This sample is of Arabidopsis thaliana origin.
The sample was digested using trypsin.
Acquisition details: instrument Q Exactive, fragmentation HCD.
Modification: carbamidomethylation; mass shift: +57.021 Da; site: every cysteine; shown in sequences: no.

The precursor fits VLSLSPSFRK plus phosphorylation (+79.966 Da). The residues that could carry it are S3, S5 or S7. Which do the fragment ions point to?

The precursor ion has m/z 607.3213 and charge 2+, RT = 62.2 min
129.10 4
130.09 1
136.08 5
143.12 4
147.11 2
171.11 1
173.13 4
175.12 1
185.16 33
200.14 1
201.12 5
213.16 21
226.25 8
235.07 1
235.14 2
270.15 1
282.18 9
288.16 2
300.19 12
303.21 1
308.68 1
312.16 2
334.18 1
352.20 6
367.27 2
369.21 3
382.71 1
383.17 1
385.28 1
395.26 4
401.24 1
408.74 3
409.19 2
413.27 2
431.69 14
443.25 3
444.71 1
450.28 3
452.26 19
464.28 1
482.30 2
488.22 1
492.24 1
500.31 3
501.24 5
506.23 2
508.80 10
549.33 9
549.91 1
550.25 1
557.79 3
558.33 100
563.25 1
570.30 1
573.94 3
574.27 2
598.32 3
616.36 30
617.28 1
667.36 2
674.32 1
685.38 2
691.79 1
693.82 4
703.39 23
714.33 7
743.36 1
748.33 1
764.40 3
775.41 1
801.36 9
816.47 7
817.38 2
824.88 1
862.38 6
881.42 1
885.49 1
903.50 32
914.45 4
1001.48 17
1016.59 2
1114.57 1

VLSLSPS[Phospho]FRK, modified at S7. For b5 at 500.31, y4 at 617.28 and y5 at 714.33, S7 gives a match and placement on S5 gives none. On the basis of b3 at 300.19, y5 at 714.33 and y6 at 801.36, the site that fits is S7, not S3.

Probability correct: 0.99
Interpreted peaks:
| m/z | ion |
|---|---|
| 558.33 | precursor-H3PO4 2+ |
| 185.16 | a2 |
| 903.50 | y8-H3PO4 |
| 616.36 | y5-H3PO4 |
| 703.39 | y6-H3PO4 |
| 213.16 | b2 |
| 452.26 | y8-H3PO4 2+ |
| 1001.48 | y8 |
| 300.19 | b3 |
| 508.80 | y9-H3PO4 2+ |
| 282.18 | b3-H2O |
| 801.36 | y6 |
| 816.47 | y7-H3PO4 |
| 714.33 | y5 |
| 352.20 | y6-H3PO4 2+ |
| 501.24 | y8 2+ |
| 201.12 | internal LS |
| 173.13 | internal LS-CO |
| 129.10 | y1-H2O |
| 395.26 | b4-H2O |
| 914.45 | y7 |
| 450.28 | y3 |
| 598.32 | precursor-H2O 2+ |
| 500.31 | b5 |
| 557.79 | y9 2+ |
| 408.74 | y7-H3PO4 2+ |
| 288.16 | internal SLS |
| 482.30 | b5-H2O |
| 147.11 | y1 |
| 1016.59 | y9-H3PO4 |
| 413.27 | b4 |
| 385.28 | a4 |
| 1114.57 | y9 |
| 308.68 | y5-H3PO4 2+ |
| 270.15 | internal SLS-H2O |
| 303.21 | y2 |
| 617.28 | y4 |
| 492.24 | y8-H2O 2+ |
| 401.24 | internal LSLS |
| 130.09 | y1-NH3 |